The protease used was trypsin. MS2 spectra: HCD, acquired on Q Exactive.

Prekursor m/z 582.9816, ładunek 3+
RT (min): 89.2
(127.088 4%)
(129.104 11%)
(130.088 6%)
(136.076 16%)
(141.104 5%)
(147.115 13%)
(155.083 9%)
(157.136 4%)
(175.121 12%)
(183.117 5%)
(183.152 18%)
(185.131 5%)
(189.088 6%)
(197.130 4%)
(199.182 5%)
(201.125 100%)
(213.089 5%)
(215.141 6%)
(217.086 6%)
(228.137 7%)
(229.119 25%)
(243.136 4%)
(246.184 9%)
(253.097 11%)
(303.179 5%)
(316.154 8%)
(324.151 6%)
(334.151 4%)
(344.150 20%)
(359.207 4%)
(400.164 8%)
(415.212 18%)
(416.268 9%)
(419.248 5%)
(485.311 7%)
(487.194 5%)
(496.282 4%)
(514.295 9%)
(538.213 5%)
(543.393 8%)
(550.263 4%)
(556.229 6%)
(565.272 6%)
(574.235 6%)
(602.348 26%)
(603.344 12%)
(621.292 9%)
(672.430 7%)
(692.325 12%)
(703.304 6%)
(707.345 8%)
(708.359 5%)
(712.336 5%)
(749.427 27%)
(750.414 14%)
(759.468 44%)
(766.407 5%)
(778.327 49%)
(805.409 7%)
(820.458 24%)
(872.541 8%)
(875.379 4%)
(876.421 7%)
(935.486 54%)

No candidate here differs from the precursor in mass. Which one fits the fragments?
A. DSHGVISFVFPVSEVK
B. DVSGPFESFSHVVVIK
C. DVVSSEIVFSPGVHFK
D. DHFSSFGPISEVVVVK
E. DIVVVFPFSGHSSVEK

DHFSSFGPISEVVVVK, labeled D. Counting the matched b and y ions gives 2 for A, 1 for B, 1 for C, 13 for D and 2 for E.

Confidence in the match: 99%
What each peak is:
mz,ion
147.115,y1 +K
246.184,y2 +V
543.393,y5 +VVV
672.430,y6 +E
759.468,y7 +S
872.541,y8 +I
485.311,y9(2+) +P
253.097,b2 +DH
400.164,b3 +F
487.194,b4 +S
574.235,b5 +S
778.327,b7 +FG
875.379,b8 +P
129.104,y1-H2O
130.088,y1-NH3
556.229,b5-H2O
703.304,b6-H2O
316.154,int SEV